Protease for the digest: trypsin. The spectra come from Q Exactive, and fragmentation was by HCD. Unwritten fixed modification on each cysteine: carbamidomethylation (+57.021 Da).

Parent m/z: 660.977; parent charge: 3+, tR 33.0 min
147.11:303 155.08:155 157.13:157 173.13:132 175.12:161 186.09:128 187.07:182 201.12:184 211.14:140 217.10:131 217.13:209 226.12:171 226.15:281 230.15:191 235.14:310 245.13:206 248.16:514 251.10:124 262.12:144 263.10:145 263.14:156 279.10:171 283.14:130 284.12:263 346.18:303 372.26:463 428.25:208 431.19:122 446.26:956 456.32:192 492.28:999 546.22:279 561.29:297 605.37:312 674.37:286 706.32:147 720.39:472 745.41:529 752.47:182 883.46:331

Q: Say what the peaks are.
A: 147.11 [y1+ +K], 248.16 [y2+ +T], 492.28 [y4+ +PF], 605.37 [y5+ +L], 720.39 [y6+ +D], 883.46 [y7+ +Y], 186.09 [b2+ +AN], 706.32 [b6+], 230.15 [y2-H2O+], 346.18 [PFT internal]

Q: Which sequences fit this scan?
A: ANNKYDMNFYDLPFTK
Posterior probability: 99%

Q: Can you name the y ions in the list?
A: y1, y2, y4, y5, y6 and y7.

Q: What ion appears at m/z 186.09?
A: Identity of m/z 186.09: b2+ - the first 2 residues (AN), charge 1+.

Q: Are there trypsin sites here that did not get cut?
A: The sequence shows 1: after K4.